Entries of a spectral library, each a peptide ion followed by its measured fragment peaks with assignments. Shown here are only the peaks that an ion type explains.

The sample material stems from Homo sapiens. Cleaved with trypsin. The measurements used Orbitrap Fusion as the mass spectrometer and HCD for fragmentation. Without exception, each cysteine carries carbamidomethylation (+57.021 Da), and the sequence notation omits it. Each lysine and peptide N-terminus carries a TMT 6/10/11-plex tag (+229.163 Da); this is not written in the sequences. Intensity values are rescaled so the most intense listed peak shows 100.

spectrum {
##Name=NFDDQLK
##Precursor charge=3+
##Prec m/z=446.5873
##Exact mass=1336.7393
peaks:
(120.0805,37) imm(F) / (230.1698,57) cleaved tag / (316.2169,5) a1 / (344.2122,41) b1 / (376.2752,100) y1 / (463.2878,11) a2 / (489.3590,28) y2 / (491.2802,24) b2 /
(600.3891,10) y3-NH3 / (606.3079,27) b3 / (721.3354,23) b4 / (821.4020,4) a5 / (849.3937,5) b5
}
Assignment confidence: high, 99%

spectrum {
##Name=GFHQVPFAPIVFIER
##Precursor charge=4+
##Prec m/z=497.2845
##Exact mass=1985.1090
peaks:
(120.0804,100) imm(F) / (175.1182,43) y1 / (230.1710,28) cleaved tag / (350.1911,40) b4++ / (399.7257,60) b5++ / (400.2211,22) y3-NH3 / (521.7839,16) b7++ / (564.3159,33) y4 /
(571.3199,15) b3 / (663.3793,21) y5 / (699.3768,15) b4 / (798.4310,53) b5 / (856.4969,20) y7-NH3
}
Assignment confidence: high, 99%

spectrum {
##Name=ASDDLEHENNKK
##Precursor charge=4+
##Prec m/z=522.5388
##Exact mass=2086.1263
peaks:
(230.1694,33) cleaved tag / (239.1132,7) internal EH-CO / (249.0977,8) internal EH-H2O / (267.1091,11) internal EH / (301.2072,7) b1 / (367.2705,5) y2++ / (376.2751,12) y1 / (409.9106,24) y6+++ /
(424.2913,11) y3++ / (481.3126,46) y4++ / (499.2436,10) b7++ / (503.2653,25) b3 / (518.0402,6) parent-H2O++++ / (518.2872,6) parent-H2O++++ M+1 / (536.8275,13) y5-H2O++ / (537.3160,8) y5-NH3++ /
(545.8329,73) y5++ / (563.7665,5) b8++ / (614.3632,35) y6++ / (618.2915,100) b4 / (669.8840,5) y7-H2O++ / (678.8853,12) y7++ / (703.3828,6) a5 / (731.3748,30) b5 /
(860.4199,49) b6
}
Assignment confidence: high, 99%

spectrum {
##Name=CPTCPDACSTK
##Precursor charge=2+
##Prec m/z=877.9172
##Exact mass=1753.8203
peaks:
(133.0425,6) imm(C(cam)) / (230.1696,100) cleaved tag / (341.1255,8) internal PTC-H2O / (359.1379,8) internal PTC / (362.2048,67) a1 / (376.2742,26) y1 / (390.1999,84) b1 / (444.1555,6) internal CPDA /
(477.3221,16) y2 / (560.3027,6) a3 / (564.3542,20) y3 / (588.3007,11) b3 / (720.3336,21) a4 / (724.3841,19) y4 / (748.3305,19) b4 / (795.4208,44) y5 /
(910.4481,5) y6 / (960.4089,26) b6 / (1007.5009,53) y7 / (1031.4374,7) b7 / (1163.4861,4) a8 / (1167.5356,12) y8 / (1191.4794,6) b8 / (1268.5798,6) y9 /
(1365.6292,45) y10
}
Assignment confidence: high, 99%

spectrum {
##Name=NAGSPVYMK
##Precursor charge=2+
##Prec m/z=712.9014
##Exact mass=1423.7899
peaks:
(136.0751,7) imm(Y) / (230.1696,100) cleaved tag / (316.2167,12) a1 / (344.2118,34) b1 / (360.1913,7) internal PVY / (376.2748,38) y1 / (387.2534,15) a2 / (415.2484,22) b2 /
(472.2706,24) b3 / (507.3150,26) y2 / (531.3079,24) a4 / (541.2884,5) b4-H2O / (559.3023,48) b4 / (670.3777,36) y3 / (704.3893,10) parent-NH3++ / (727.4314,13) a6 /
(755.4230,28) b6 / (866.4987,45) y5 / (890.4872,7) a7 / (918.4868,18) b7 / (953.5291,8) y6 / (1010.5521,15) y7 / (1049.5270,9) b8 / (1081.5863,11) y8
}
Assignment confidence: high, 99%